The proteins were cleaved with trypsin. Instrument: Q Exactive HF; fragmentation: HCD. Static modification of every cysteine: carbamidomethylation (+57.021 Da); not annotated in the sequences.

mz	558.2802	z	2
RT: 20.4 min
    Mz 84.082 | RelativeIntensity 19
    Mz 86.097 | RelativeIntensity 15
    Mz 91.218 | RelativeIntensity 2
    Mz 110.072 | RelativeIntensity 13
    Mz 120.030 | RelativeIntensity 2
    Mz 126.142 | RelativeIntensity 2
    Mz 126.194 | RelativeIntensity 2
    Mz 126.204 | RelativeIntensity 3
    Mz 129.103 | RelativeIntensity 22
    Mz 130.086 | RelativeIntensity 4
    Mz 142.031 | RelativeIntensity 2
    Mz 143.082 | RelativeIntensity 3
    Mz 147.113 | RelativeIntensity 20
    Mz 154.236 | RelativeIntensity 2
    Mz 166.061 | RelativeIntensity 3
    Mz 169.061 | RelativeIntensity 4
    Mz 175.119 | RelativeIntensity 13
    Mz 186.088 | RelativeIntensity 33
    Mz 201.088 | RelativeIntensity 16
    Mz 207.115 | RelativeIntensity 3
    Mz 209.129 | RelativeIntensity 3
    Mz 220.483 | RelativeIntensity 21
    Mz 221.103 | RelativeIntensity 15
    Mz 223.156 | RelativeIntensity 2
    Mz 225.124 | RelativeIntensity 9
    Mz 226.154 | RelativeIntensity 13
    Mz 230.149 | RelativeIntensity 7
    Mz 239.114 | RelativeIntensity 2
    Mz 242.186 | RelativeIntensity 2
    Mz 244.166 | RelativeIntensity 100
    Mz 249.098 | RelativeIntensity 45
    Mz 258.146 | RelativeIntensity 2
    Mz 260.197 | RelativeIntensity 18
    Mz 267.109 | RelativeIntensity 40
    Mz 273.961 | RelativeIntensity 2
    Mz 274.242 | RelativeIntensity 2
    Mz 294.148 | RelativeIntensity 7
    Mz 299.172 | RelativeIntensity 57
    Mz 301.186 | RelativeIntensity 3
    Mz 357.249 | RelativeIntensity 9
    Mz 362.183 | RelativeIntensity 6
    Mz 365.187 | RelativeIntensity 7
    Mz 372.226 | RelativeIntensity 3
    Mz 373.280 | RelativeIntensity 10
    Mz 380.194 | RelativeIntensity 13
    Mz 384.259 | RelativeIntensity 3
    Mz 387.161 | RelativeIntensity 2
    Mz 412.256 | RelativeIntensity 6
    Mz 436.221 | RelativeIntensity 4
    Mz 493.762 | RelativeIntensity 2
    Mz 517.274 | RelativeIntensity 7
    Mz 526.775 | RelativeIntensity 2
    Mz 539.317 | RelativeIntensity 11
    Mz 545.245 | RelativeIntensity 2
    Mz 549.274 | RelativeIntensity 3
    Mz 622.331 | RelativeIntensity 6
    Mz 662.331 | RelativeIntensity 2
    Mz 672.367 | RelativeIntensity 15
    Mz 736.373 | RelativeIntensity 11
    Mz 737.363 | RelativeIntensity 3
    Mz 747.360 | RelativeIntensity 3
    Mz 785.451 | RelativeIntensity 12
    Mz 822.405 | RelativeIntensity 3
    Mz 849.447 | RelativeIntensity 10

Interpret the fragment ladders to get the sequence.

The precursor ion at m/z 558.2802 carries charge 2+, so its neutral mass is 1114.546 Da.

y ladder (C-terminus first), start = water + proton (19.018):
y1 147.113: +128.095 = K
y2 294.148: +147.035 = M(+15.99)
y3 365.187: +71.039 = A
y4 436.221: +71.034 = A
y6 622.331: +186.110 = a gap, perhaps S + V
y7 736.373: +114.042 = N
y8 849.447: +113.074 = L/I
Spacing between the final y ion and MH+: 266.11 = a gap, perhaps E + H

b ladder (N-terminus first), start = proton (1.007):
b2 267.109: +266.102 = a gap, perhaps E + H
b3 380.194: +113.085 = L/I
b 822.405: +442.211 = residues left unassigned
Final b -> MH+ less water: 275.14 = a gap, perhaps F + Q, or K + M(+15.99)

Putting the steps together: [266.102]LN[186.110]AAM[Oxidation]K. This is not a full sequence. Mass does not tell L from I, so L stands for either.

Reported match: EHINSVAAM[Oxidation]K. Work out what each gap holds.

EH weighs 266.102, for the gap of 266.102.
SV weighs 186.100, for the gap of 186.110.
Total: 1114.544 Da calculated, 1114.546 Da from the precursor.

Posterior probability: 99%
Annotated peaks: 249.098 = b2-18, 267.109 = b2, 129.103 = y1-18, 147.113 = y1, 84.082 = Imm-K-17, 672.367 = y7-64, 86.097 = Imm-L/I, 380.194 = b3, 110.072 = Imm-H, 785.451 = y8-64, 736.373 = y7, 849.447 = y8, 294.148 = y2, 230.149 = y2-64, 365.187 = y3, 362.183 = b3-18, 622.331 = y6, 130.086 = y1-17, 436.221 = y4, 301.186 = y3-64, 549.274 = precursor-18^2, 822.405 = b8, 372.226 = y4-64, 258.146 = int. SVA, 493.762 = y9^2, 239.114 = a2, 662.331 = b6-18